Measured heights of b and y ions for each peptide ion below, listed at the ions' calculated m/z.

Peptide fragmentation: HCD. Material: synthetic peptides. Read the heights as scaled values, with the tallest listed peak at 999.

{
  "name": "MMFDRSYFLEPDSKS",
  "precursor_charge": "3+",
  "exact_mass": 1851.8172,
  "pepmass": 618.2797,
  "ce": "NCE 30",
  "Mz": [106.050, 234.145, 263.088, 267.132, 321.177, 341.146, 436.204, 466.194, 533.257, 539.728, 662.299, 664.828, 681.285, 722.341, 768.317, 775.383, 795.875, 861.396, 922.452, 931.380, 1078.448, 1191.533, 1320.575],
  "rel": [30, 130, 190, 260, 400, 20, 100, 20, 999, 30, 140, 40, 20, 50, 40, 120, 509, 240, 50, 210, 270, 100, 60],
  "annotation": ["y1", "y2", "b2", "y5^2", "y3", "b5^2", "y4", "b7^2", "y5", "b8^2", "y6", "y11^2", "b5", "y12^2", "b6", "y7", "y13^2", "y14^2", "y8", "b7", "b8", "b9", "b10"]
}

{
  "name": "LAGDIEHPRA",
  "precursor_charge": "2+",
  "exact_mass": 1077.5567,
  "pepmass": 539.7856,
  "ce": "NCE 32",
  "Mz": [185.128, 242.150, 343.209, 357.177, 361.701, 447.725, 480.268, 483.244, 609.310, 722.394, 736.362, 837.421, 894.443, 965.480],
  "rel": [430, 90, 559, 190, 110, 420, 539, 400, 569, 420, 100, 200, 999, 529],
  "annotation": ["b2", "b3", "y3", "b4", "y6^2", "y8^2", "y4", "y9^2", "y5", "y6", "b7", "y7", "y8", "y9"]
}

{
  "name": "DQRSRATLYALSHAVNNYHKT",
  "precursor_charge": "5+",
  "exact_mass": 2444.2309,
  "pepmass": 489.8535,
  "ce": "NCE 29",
  "Mz": [120.066, 248.160, 274.645, 361.849, 385.219, 390.860, 408.210, 464.752, 473.741, 500.595, 524.274, 542.270, 546.283, 548.283, 557.297, 581.802, 585.786, 595.311, 633.326, 638.344, 642.328, 643.327, 662.326, 677.847, 681.860, 750.389, 759.378, 875.437],
  "rel": [666, 100, 67, 100, 200, 67, 266, 866, 100, 166, 266, 200, 699, 133, 133, 999, 233, 333, 233, 400, 133, 67, 100, 100, 366, 67, 100, 67],
  "annotation": ["y1", "y2", "y4^2", "y9^3", "y3", "y10^3", "b7^2", "b8^2", "y8^2", "b13^3", "b14^3", "y9^2", "b9^2", "y4", "b15^3", "b10^2", "y10^2", "b16^3", "b17^3", "b11^2", "y11^2", "b5", "y5", "y12^2", "b12^2", "b13^2", "y13^2", "y7"]
}

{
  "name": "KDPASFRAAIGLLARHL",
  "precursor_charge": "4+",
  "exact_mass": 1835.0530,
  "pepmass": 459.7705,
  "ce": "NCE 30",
  "Mz": [132.102, 244.129, 248.653, 269.161, 305.195, 361.737, 390.248, 425.262, 437.233, 446.790, 472.751, 496.299, 499.300, 523.307, 529.293, 531.651, 557.804, 568.993, 569.993, 609.383, 614.346, 669.412, 670.888, 712.928, 722.467, 748.446, 779.489, 784.457],
  "rel": [114, 159, 57, 45, 284, 57, 79, 102, 11, 23, 114, 715, 23, 57, 57, 999, 465, 136, 295, 477, 307, 34, 23, 238, 34, 250, 114, 23],
  "annotation": ["y1", "b2", "y4^2", "y2", "y5^2", "y6^2", "y7^2", "y3", "b8^2", "y8^2", "b9^2", "y4", "y14^3", "b15^3", "b10^2", "y15^3", "b11^2", "b16^3", "y16^3", "y5", "b12^2", "y12^2", "b13^2", "y13^2", "y6", "y14^2", "y7", "b15^2"]
}

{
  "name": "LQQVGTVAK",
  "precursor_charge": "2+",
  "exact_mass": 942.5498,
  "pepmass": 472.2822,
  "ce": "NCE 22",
  "Mz": [147.113, 218.150, 242.150, 317.218, 351.711, 370.208, 415.740, 418.266, 469.277, 475.287, 574.356, 702.414, 830.473],
  "rel": [40, 50, 889, 30, 30, 160, 220, 20, 70, 260, 250, 999, 40],
  "annotation": ["y1", "y2", "b2", "y3", "y7^2", "b3", "y8^2", "y4", "b4", "y5", "y6", "y7", "y8"]
}

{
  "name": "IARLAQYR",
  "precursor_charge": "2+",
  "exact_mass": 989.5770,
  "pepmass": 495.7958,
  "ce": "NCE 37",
  "Mz": [175.119, 185.128, 263.179, 327.208, 338.182, 341.230, 403.735, 439.254, 454.314, 466.241, 525.351, 537.278, 650.362, 653.409, 816.473],
  "rel": [999, 300, 25, 50, 125, 350, 200, 237, 87, 137, 325, 599, 937, 799, 225],
  "annotation": ["y1", "b2", "b5^2", "b6^2", "y2", "b3", "y6^2", "y7^2", "b4", "y3", "b5", "y4", "y5", "b6", "b7"]
}